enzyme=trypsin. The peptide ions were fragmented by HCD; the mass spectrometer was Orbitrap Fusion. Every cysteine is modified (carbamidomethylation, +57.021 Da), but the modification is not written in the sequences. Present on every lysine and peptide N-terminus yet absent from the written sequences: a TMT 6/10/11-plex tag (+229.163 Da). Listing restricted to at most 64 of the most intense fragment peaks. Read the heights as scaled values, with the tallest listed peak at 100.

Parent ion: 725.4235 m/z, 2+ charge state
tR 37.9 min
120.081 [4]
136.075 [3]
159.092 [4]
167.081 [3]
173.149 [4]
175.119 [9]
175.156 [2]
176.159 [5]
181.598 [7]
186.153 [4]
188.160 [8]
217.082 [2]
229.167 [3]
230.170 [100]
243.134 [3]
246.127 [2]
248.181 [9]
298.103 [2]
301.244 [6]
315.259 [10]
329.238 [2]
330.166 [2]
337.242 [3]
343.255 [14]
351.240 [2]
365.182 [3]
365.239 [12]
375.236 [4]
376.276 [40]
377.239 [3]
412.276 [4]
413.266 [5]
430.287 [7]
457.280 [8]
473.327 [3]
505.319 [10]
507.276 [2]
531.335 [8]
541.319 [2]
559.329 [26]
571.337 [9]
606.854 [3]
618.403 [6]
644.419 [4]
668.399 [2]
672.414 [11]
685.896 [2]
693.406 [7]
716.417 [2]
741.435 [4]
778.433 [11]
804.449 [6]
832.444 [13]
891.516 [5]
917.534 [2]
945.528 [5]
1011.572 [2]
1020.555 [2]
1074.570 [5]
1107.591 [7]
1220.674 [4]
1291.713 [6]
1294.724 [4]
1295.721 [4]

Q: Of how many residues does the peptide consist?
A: Residue count: 8.

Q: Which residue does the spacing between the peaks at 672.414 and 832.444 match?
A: The spacing of 160.030 matches cysteine (C) with carbamidomethylation, whose residue mass is 160.031.

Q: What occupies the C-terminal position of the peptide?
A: Lysine (K)

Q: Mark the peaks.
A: 376.276 -> y1, 505.319 -> y2, 618.403 -> y3, 778.433 -> y4, 891.516 -> y5, 1020.555 -> y6, 1107.591 -> y7, 343.255 -> b1, 430.287 -> b2, 559.329 -> b3, 672.414 -> b4, 832.444 -> b5, 945.528 -> b6, 1074.570 -> b7, 412.276 -> b2-H2O, 541.319 -> b3-H2O, 315.259 -> a1, 531.335 -> a3, 644.419 -> a4, 804.449 -> a5, 917.534 -> a6, 716.417 -> prec-H2O(2+), 330.166 -> int. SEI, 230.170 -> intact tag

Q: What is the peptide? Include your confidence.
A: LSEICIEK (very high, 99%)

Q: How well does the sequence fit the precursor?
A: The deviation from the calculated m/z of 725.4230 is +0.7 ppm.